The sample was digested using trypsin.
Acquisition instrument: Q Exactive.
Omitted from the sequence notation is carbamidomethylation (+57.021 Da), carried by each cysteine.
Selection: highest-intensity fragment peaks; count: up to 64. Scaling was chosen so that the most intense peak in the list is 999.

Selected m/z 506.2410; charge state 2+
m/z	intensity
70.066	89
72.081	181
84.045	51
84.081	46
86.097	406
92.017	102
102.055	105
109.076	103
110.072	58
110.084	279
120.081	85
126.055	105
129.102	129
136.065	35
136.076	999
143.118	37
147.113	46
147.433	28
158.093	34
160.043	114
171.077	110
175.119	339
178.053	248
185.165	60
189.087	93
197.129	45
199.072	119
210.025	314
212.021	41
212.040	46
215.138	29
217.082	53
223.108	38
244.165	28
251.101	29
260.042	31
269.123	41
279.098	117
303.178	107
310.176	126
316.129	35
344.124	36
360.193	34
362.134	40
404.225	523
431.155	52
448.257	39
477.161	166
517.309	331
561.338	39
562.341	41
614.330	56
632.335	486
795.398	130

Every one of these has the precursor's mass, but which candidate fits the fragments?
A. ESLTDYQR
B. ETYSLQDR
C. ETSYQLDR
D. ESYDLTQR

D, ESYDLTQR.

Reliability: almost certain, 99%
Interpreted peaks:
| m/z | ion |
|---|---|
| 175.12 | y1 |
| 303.18 | y2 |
| 404.23 | y3 |
| 517.31 | y4 |
| 632.34 | y5 |
| 795.40 | y6 |
| 217.08 | b2 |
| 158.09 | y1-NH3 |
| 614.33 | y5-H2O |
| 199.07 | b2-H2O |
| 362.13 | b3-H2O |
| 477.16 | b4-H2O |
| 102.06 | a1 |
| 189.09 | a2 |
| 197.13 | internal LT-H2O |
| 215.14 | internal LT |
| 223.11 | internal SY-CO |
| 251.10 | internal SY |
| 279.10 | internal YD |
| 84.05 | E-H2O immonium |
| 86.10 | L/I immonium |
| 136.08 | Y immonium |